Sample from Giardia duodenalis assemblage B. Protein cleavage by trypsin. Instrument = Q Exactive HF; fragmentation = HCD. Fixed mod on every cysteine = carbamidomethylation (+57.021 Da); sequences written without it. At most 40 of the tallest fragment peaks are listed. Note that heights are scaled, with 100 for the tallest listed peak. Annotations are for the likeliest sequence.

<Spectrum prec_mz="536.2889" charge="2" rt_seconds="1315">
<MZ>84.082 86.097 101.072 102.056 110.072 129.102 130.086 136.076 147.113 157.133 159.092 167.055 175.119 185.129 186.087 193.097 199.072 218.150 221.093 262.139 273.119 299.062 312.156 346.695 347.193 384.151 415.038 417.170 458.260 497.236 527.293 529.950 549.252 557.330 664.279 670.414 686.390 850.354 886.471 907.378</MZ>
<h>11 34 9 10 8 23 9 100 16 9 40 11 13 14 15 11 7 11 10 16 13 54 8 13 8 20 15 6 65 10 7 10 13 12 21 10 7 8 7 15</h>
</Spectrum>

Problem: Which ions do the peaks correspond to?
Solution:
- 147.11: y1
- 262.14: y2
- 458.26: y4
- 557.33: y5
- 670.41: y6
- 129.10: y1-H2O
- 130.09: y1-NH3
- 199.07: b2-H2O
- 384.15: b4-H2O
- 497.24: b5-H2O
- 102.06: a1
- 273.12: int. SGQ
- 312.16: int. PVD
- 84.08: imm. K-NH3
- 86.10: imm. L/I
- 101.07: imm. Q

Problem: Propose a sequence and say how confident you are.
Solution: ESGQLVPVDK - 99%
Probable second peptide in the scan: YGWDSDEAK (2+, m/z 535.73): y2 218.15, b2 221.09, y3 347.19, y5 549.25, y6 664.28, y7 850.35, y8 907.38